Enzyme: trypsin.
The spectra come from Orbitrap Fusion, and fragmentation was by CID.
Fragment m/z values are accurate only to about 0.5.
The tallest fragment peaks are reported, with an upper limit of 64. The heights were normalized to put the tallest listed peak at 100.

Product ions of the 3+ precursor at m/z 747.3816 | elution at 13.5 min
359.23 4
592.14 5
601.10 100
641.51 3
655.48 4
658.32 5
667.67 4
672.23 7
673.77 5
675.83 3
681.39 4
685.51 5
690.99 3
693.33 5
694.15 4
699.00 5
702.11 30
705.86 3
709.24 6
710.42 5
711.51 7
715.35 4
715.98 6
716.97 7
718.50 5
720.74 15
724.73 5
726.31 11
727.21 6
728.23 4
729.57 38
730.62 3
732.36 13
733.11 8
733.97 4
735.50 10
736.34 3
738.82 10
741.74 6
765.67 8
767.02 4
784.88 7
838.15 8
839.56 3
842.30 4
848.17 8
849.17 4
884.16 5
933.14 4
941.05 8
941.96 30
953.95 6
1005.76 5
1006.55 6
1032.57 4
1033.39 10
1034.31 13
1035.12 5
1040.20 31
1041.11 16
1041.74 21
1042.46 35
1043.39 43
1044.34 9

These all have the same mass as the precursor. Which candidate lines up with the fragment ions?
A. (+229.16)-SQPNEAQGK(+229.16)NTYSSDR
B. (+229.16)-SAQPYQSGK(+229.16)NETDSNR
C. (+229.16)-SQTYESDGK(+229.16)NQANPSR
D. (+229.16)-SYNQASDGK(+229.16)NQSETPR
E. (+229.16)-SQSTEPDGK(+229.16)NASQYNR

Best fit: C
Match counts for b and y ions: 5 for A, 4 for B, 15 for C, 5 for D and 4 for E.

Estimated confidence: near certain
Peak labels: 601.10 -> y9(2+); 658.32 -> y10(2+); 672.23 -> y6; 702.11 -> y11(2+); 709.24 -> b4; 784.88 -> b10(2+); 838.15 -> b5; 848.17 -> y13(2+); 941.96 -> b13(2+); 1033.39 -> b15(2+); 1040.20 -> b7; 1041.11 -> b7 M+1